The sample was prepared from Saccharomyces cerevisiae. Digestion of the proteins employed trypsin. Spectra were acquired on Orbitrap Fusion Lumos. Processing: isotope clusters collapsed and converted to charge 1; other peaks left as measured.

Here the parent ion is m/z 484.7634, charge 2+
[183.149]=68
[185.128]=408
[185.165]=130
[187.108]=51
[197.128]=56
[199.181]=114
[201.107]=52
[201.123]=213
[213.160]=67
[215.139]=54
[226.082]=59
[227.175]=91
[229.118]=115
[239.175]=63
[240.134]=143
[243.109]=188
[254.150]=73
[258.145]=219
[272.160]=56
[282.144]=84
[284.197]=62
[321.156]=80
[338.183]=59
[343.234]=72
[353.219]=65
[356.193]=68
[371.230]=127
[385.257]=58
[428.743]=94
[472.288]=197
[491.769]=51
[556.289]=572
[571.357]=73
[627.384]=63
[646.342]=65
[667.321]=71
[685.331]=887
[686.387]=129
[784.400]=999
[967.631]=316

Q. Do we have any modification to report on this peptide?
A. None.

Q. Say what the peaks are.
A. 338.183 = y2, 556.289 = y4, 685.331 = y5, 784.400 = y6, 185.128 = b2, 284.197 = b3, 321.156 = y2-NH3, 667.321 = y5-H2O, 185.165 = internal-LV-CO, 201.123 = internal-VE-CO, 213.160 = internal-LV, 229.118 = internal-VE

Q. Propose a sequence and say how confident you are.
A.
1. ALVEAFYR (prob. 99%)